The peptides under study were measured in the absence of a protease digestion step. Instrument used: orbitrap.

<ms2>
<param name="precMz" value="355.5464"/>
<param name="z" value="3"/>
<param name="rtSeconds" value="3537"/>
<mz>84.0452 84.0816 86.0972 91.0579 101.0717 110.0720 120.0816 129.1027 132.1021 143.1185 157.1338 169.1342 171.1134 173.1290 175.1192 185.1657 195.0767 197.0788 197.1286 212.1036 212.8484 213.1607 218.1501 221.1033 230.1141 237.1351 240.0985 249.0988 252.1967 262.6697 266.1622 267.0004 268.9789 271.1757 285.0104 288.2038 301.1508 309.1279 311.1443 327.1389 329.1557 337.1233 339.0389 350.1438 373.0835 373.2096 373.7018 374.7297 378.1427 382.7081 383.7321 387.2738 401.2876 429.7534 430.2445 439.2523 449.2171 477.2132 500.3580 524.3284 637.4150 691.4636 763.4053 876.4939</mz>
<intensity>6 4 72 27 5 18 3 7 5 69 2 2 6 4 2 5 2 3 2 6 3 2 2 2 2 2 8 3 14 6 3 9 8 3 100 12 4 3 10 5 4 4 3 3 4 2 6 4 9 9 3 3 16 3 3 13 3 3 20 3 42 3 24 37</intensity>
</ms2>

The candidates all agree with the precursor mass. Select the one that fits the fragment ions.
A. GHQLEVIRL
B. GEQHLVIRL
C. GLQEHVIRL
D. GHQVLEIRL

Option C.

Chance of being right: 99%
Peak identities: [(132.1021, "y1 +L"), (288.2038, "y2 +R"), (401.2876, "y3 +I"), (500.3580, "y4 +V"), (637.4150, "y5 +H"), (383.7321, "y6^2+ +E"), (171.1134, "b2 +GL"), (374.7297, "y6-H2O^2+"), (439.2523, "y7-NH3^2+"), (143.1185, "a2"), (271.1757, "a3"), (185.1657, "internal VI-CO"), (213.1607, "internal VI"), (237.1351, "internal HV"), (84.0452, "immonium E-H2O"), (86.0972, "immonium L/I"), (101.0717, "immonium Q"), (110.0720, "immonium H")]